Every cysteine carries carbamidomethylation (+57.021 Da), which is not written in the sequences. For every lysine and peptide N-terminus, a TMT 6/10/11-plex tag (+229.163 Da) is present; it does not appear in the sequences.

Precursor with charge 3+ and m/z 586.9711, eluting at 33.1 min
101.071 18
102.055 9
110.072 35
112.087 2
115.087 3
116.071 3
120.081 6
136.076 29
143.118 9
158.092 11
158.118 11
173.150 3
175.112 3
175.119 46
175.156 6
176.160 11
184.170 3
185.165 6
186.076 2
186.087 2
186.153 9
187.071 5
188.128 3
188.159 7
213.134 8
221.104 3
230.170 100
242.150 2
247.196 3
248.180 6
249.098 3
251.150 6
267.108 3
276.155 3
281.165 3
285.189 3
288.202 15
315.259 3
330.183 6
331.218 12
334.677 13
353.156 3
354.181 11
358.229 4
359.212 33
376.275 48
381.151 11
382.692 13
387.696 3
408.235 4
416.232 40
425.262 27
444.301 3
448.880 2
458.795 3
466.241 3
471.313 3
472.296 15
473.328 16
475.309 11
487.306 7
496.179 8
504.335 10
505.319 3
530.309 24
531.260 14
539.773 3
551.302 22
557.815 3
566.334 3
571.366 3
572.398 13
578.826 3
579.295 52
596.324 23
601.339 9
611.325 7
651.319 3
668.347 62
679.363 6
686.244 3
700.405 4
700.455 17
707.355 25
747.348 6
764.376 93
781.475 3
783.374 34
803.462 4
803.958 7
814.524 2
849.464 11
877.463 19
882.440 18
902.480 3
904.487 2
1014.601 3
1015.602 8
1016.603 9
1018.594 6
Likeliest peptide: EGYQGLVDGGEHIR, almost certain, 99%
Calculated mass: 1757.8900 Da
Precursor error: +0.9 ppm
Intensity explained: 64%
Source protein: ATP-dependent 6-phosphofructokinase, muscle type (Pfkm, P47857)
Protein's organism: Mus musculus
Specificity: one end was not made by the enzyme
Order taken from the database: G10-E11
Fragment ions:
- 101.071: imm. Q
- 102.055: imm. E
- 110.072: imm. H
- 112.087: imm. R-NH3
- 136.076: imm. Y
- 158.092: y1-NH3
- 175.119: y1
- 186.087: int. QG
- 187.071: int. GE
- 213.134: y3++
- 230.170: cleaved tag
- 249.098: int. EH-H2O
- 251.150: int. HI
- 267.108: int. EH
- 288.202: y2
- 331.218: a1
- 334.677: y6++
- 359.212: b1
- 381.151: int. GGEH
- 408.235: y3-NH3
- 416.232: b2
- 425.262: y3
- 551.302: a3
- 579.295: b3
- 611.325: y5
- 651.319: y6-NH3
- 668.347: y6
- 679.363: a4
- 707.355: b4
- 747.348: b5-NH3
- 764.376: b5
- 783.374: y7
- 849.464: a6
- 877.463: b6
- 882.440: y8

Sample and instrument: The sample comes from Mus musculus. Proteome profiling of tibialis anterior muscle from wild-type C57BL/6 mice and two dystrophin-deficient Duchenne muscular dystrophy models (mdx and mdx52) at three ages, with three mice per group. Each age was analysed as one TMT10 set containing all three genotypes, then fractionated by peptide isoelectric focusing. Sample conditions: strain: C57BL/6 background; material: tibialis anterior muscle; health: mixed: healthy and Duchenne muscular dystrophy models; multiplexed genotypes: wild type, mdx, mdx52 (3 mice each); fraction: IEF fraction 50. Digested with trypsin. Setup: Q Exactive, HCD.